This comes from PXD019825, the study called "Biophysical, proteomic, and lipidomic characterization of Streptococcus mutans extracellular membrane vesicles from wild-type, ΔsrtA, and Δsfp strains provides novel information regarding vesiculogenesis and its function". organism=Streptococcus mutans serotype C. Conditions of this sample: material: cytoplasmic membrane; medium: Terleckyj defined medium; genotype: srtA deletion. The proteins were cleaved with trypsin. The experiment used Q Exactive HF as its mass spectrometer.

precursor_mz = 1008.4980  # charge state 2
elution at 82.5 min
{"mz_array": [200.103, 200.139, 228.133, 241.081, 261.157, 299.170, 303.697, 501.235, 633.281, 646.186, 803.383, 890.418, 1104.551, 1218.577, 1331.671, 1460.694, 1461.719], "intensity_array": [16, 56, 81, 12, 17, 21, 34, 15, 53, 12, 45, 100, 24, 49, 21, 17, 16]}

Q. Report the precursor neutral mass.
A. 2014.981 Da, from (m/z − 1.00728) × 2.

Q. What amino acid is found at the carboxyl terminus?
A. That is lysine (K).

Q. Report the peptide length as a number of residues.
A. Number of residues: 18.

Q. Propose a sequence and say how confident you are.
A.
1. NLAQEELNTLSGINEENK [99%]

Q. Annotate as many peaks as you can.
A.
y2 261.157
y5 633.281
y7 803.383
y8 890.418
y10 1104.551
y11 1218.577
y12 1331.671
y13 1460.694
b2 228.133
b3 299.170
y4-H2O 501.235
a2 200.139
internal-AQ 200.103

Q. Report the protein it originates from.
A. DUF1002 domain-containing protein (A0A0E4G1E9), residues 176 to 193; the same sequence is also encoded elsewhere (other genes: 5).

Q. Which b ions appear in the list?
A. b2 and b3.

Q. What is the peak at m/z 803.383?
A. m/z 803.383 is due to y7, that is, the last 7 residues (GINEENK), charge 1+.

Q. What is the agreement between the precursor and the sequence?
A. The theoretical m/z is 1008.4976, which gives an error of +0.4 ppm.